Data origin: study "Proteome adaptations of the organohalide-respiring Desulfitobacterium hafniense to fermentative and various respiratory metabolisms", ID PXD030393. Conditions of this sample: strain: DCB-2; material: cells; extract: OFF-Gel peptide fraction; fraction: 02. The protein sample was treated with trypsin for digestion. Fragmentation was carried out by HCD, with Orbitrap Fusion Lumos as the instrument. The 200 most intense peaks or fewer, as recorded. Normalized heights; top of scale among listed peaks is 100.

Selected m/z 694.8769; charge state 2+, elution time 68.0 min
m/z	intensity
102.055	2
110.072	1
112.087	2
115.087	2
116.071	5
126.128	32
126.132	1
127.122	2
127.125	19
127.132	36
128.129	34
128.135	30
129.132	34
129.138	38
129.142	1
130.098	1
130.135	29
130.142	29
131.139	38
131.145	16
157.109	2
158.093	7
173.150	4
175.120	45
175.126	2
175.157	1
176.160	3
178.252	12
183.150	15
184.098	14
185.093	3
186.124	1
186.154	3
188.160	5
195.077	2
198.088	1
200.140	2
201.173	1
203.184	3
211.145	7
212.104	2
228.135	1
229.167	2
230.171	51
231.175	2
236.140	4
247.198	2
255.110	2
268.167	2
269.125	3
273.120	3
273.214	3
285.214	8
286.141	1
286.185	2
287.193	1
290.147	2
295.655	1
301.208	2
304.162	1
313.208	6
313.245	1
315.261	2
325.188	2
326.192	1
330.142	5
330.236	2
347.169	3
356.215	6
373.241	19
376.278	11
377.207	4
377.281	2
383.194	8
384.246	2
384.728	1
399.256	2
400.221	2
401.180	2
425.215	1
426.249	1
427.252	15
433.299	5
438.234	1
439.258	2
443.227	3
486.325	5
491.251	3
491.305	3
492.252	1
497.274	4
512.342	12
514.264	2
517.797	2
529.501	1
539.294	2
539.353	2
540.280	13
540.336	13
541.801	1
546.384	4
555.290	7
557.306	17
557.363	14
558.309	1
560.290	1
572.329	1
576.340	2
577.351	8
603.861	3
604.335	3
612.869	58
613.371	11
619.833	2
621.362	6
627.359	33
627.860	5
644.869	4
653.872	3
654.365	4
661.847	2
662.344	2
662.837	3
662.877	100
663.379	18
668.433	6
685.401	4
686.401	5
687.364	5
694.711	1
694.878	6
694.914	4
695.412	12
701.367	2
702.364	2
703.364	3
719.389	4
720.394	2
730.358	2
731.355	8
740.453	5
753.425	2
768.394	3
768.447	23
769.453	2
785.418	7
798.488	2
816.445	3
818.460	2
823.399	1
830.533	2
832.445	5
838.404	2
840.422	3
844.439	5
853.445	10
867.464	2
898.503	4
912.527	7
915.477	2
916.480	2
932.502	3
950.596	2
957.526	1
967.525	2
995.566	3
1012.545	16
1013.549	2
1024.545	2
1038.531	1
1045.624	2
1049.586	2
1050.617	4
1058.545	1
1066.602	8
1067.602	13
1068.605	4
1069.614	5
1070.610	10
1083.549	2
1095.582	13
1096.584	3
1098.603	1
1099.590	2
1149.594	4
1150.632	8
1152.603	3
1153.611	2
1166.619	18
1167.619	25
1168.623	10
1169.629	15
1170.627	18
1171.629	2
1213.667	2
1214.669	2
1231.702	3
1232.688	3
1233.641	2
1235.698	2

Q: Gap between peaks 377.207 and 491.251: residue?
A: The spacing of 114.044 matches asparagine (N), whose residue mass is 114.043.

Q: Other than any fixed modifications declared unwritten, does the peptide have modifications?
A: Yes, this peptide carries a TMT 6/10/11-plex tag on the N-terminus, oxidation on M1 and succinylation on K4.

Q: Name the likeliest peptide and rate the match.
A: (tmt)-M(ox)NIK(succ)PLGDR (0.90)

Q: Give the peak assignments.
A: 662.877 [precursor-CH4SO^2] | 230.171 [intact tag] | 175.120 [y1] | 131.139 [reporter ion] | 129.138 [reporter ion] | 127.132 [reporter ion] | 129.132 [reporter ion] | 128.129 [reporter ion] | 126.128 [reporter ion] | 128.135 [reporter ion] | 130.135 [reporter ion] | 130.142 [reporter ion] | 768.447 [b4-CH4SO] | 127.125 [reporter ion] | 663.379 [precursor-CH4SO^2 iso1] | 557.306 [y5] | 131.145 [reporter ion] | 1012.545 [y8] | 427.252 [b2-CH4SO] | 540.280 [y5-NH3] | 540.336 [b3-CH4SO] | 1150.632 [b8-CH4SO] | 785.418 [y6] | 158.093 [y1-NH3] | 694.878 [precursor^2] | 330.142 [y3-NH3] | 832.445 [b4] | 898.503 [y7] | 377.207 [b1] | 604.335 [b3] | 273.120 [y2-NH3] | 491.251 [b2] | 768.394 [y6-NH3] | 347.169 [y3] | 443.227 [y4-NH3] | 769.453 [b4-CH4SO iso1] | 112.087 [imm. R-NH3] | 231.175 [intact tag iso1] | 290.147 [y2] | 1013.549 [y8 iso1] | 576.340 [a3] | 539.294 [y5-H2O] | 127.122 [reporter ion] | 157.109 [y1-H2O] | 126.132 [reporter ion] | 492.252 [b2 iso1] | 129.142 [reporter ion] | 558.309 [y5 iso1]

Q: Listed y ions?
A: y1, y2, y3, y5, y6, y7 and y8.

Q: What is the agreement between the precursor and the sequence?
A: A theoretical m/z of 694.8739 puts the error at +4.3 ppm.

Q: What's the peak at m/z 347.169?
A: That's y3 at m/z 347.169, in other words the last 3 residues (GDR), charge 1+.

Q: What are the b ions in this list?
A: b1, b2, b3 and b4.